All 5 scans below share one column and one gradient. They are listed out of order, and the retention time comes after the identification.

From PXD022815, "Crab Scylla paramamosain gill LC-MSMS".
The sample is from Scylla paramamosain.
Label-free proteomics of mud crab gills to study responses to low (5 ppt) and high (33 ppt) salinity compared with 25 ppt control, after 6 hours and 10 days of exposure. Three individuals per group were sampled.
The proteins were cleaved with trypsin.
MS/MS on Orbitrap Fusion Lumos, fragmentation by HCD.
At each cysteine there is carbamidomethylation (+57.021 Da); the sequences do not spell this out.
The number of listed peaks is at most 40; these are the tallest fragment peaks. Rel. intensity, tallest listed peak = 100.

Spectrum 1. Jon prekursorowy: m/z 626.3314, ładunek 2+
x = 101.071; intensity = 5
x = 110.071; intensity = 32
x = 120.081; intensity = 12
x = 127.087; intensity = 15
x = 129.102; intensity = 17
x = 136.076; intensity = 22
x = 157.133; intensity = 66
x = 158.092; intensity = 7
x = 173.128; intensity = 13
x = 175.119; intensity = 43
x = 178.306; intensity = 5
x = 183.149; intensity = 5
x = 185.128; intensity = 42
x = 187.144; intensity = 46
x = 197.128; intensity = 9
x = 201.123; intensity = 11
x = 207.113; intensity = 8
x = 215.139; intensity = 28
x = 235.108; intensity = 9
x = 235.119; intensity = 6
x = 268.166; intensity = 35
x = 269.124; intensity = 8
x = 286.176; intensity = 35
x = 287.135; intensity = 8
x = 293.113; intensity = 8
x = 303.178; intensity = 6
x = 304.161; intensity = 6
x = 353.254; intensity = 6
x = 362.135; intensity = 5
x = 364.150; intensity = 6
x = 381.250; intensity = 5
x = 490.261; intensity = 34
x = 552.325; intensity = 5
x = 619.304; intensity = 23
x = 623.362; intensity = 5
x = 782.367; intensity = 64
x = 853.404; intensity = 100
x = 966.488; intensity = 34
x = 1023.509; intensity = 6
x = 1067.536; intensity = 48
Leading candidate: AITLAYESVER
Match confidence: confident
Peaks accounted for: 853.404 (y7), 157.133 (a2), 782.367 (y6), 1067.536 (y9), 187.144 (internal IT-CO), 175.119 (y1), 185.128 (b2), 268.166 (b3-H2O), 286.176 (b3), 490.261 (y4), 966.488 (y8), 215.139 (internal IT), 619.304 (y5), 136.076 (Imm-Y), 235.108 (internal AY), 197.128 (internal IT-H2O), 207.113 (internal AY-CO), 287.135 (y2-NH3), 293.113 (internal YE), 158.092 (y1-NH3), 304.161 (y2), 364.150 (internal AYE), 381.250 (b4-H2O)
Eluted at 31.4 min

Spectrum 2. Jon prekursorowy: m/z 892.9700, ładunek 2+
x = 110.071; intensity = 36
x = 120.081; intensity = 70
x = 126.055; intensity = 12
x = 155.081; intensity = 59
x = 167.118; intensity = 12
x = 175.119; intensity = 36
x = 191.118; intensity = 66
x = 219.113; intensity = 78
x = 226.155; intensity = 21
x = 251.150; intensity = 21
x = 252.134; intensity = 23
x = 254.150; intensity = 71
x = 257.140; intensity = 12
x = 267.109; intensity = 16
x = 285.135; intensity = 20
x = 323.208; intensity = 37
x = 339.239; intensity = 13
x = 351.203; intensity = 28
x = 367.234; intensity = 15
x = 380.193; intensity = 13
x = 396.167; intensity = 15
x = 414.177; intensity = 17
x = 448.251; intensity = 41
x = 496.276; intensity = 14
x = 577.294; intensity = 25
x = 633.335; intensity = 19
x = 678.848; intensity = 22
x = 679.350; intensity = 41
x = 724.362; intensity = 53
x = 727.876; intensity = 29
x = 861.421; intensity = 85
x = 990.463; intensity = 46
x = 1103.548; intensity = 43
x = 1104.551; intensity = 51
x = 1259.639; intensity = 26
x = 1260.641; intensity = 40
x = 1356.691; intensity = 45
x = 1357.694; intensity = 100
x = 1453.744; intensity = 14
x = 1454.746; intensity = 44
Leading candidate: FALPPGVLEHFETATR
Match confidence: confident
Peaks accounted for: 861.421 (y7), 219.113 (b2), 254.150 (internal PGV), 120.081 (Imm-F), 191.118 (a2), 155.081 (internal PG), 724.362 (y6), 1104.551 (y9 13C), 990.463 (y8), 1356.691 (y12), 1103.548 (y9), 448.251 (y4), 1260.641 (y11 13C), 175.119 (y1), 110.071 (Imm-H), 351.203 (internal PPGV), 1259.639 (y11), 577.294 (y5), 252.134 (internal PPG), 678.848 (y12²⁺), 285.135 (internal HF), 633.335 (internal PGVLEH), 414.177 (internal EHF), 267.109 (internal EH), 396.167 (internal EHF-H2O), 367.234 (internal PGVL), 1453.744 (y13), 496.276 (internal PGVLE), 380.193 (internal LEH), 257.140 (internal HF-CO)
Eluted at 51.2 min

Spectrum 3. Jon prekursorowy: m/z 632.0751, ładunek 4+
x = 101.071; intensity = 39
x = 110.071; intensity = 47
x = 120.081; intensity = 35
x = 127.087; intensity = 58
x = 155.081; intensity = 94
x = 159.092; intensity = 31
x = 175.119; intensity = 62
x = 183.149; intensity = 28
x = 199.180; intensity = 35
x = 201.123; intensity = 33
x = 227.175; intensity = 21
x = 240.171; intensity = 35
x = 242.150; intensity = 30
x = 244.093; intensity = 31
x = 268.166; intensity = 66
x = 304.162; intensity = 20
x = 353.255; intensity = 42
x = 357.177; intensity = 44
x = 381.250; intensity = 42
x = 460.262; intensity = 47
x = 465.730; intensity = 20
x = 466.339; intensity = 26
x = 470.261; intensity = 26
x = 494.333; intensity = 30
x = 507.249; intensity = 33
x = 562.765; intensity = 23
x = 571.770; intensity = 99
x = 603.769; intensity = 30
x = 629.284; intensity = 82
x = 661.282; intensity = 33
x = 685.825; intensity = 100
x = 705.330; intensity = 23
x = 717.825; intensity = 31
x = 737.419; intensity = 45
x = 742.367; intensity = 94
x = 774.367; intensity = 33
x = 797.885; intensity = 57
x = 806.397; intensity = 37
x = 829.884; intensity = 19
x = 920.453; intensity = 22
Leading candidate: GPILLQDIQLLDEM(+15.99)AHFDRER
Match confidence: confident
Peaks accounted for: 685.825 (y11-CH4SO²⁺), 571.770 (y9-CH4SO²⁺), 155.081 (b2), 742.367 (y12-CH4SO²⁺), 629.284 (y10-CH4SO²⁺), 268.166 (b3), 175.119 (y1), 127.087 (a2), 460.262 (y3), 110.071 (Imm-H), 737.419 (b7), 357.177 (internal LQD), 381.250 (b4), 353.255 (a4), 101.071 (Imm-Q), 240.171 (a3), 120.081 (Imm-F), 199.180 (internal IL-CO), 661.282 (y10²⁺), 774.367 (y12²⁺), 244.093 (internal QD), 717.825 (y11²⁺), 494.333 (b5), 242.150 (internal LQ), 603.769 (y9²⁺), 466.339 (a5), 470.261 (internal LLQD), 705.330 (y5-NH3), 227.175 (internal IL), 465.730 (y7²⁺), 304.162 (y2), 829.884 (y13-NH3²⁺)
Eluted at 55.6 min

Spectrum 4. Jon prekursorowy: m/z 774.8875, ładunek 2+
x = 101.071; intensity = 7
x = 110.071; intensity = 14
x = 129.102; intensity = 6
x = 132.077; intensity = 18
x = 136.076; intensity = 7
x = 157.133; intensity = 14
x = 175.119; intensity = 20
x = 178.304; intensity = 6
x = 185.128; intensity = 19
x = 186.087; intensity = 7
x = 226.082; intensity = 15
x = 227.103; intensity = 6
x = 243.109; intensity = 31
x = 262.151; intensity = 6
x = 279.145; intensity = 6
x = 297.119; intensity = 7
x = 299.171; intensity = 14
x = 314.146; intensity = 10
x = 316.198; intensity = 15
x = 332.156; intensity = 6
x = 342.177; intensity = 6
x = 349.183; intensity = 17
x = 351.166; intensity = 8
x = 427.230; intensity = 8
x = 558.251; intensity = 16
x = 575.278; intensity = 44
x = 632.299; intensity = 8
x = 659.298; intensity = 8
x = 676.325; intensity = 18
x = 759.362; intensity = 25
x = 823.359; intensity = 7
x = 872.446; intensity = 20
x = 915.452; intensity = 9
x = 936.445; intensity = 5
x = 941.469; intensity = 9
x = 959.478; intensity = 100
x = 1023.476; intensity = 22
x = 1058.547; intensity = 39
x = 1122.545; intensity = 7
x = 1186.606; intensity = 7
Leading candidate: LANQVSLM(+15.99)TPESSR
Match confidence: confident
Peaks accounted for: 959.478 (y9-CH4SO), 575.278 (y5), 1058.547 (y10-CH4SO), 759.362 (y7-CH4SO), 1023.476 (y9), 872.446 (y8-CH4SO), 175.119 (y1), 185.128 (b2), 676.325 (y6), 349.183 (y3), 558.251 (y5-NH3), 299.171 (b3), 157.133 (a2), 314.146 (internal ANQ), 659.298 (y6-NH3), 427.230 (b4), 823.359 (y7), 1186.606 (y11-CH4SO), 101.071 (Imm-Q), 1122.545 (y10), 342.177 (internal NQV), 332.156 (y3-NH3), 262.151 (y2), 936.445 (y8)
Eluted at 23.1 min

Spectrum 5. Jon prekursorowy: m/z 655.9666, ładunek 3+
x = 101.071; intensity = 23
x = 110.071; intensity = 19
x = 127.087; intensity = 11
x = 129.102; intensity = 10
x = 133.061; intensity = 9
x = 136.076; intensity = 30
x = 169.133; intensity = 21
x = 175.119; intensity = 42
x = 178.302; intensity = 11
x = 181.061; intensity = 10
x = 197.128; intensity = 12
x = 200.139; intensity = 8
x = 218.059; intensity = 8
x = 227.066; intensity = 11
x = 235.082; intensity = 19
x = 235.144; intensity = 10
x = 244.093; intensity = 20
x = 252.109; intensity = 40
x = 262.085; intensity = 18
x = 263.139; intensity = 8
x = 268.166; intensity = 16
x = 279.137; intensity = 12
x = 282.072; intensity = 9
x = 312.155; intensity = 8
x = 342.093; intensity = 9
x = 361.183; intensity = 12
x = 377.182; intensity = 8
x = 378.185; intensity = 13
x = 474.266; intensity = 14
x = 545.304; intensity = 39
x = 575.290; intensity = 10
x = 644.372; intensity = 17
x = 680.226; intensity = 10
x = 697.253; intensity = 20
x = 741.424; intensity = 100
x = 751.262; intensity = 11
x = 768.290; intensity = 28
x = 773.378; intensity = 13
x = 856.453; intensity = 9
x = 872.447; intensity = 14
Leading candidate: NHNTDDAVDQDPVALGER
Match confidence: confident
Peaks accounted for: 741.424 (y7), 175.119 (y1), 252.109 (b2), 545.304 (y5), 768.290 (b7), 101.071 (Imm-Q), 169.133 (internal PV-CO), 244.093 (internal DQ), 697.253 (b6), 110.071 (Imm-H), 235.082 (b2-NH3), 644.372 (y6), 268.166 (internal PVA), 474.266 (y4), 197.128 (internal PV), 361.183 (y3), 751.262 (b7-NH3), 680.226 (b6-NH3), 856.453 (y8), 312.155 (internal DPV)
Eluted at 22.1 min